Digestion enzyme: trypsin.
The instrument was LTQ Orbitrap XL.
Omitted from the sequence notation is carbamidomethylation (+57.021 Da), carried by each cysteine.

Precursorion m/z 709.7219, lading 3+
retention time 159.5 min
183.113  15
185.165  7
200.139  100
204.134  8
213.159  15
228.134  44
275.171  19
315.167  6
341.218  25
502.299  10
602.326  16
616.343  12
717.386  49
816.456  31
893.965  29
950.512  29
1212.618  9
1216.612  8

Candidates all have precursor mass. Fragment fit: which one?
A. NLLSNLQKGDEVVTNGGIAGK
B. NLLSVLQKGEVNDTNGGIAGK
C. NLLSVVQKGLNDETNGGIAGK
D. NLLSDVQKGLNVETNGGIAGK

Best fit: A
Looking at matched b and y ions, we get 12 for A, 9 for B, 9 for C and 9 for D.

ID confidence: strong, 90%
Explained peaks: 204.134 [y2], 275.171 [y3], 502.299 [y6], 616.343 [y7], 717.386 [y8], 816.456 [y9], 1216.612 [y13], 893.965 [y18 2+], 950.512 [y19 2+], 228.134 [b2], 341.218 [b3], 1212.618 [b11], 200.139 [a2], 315.167 [int(LSN)]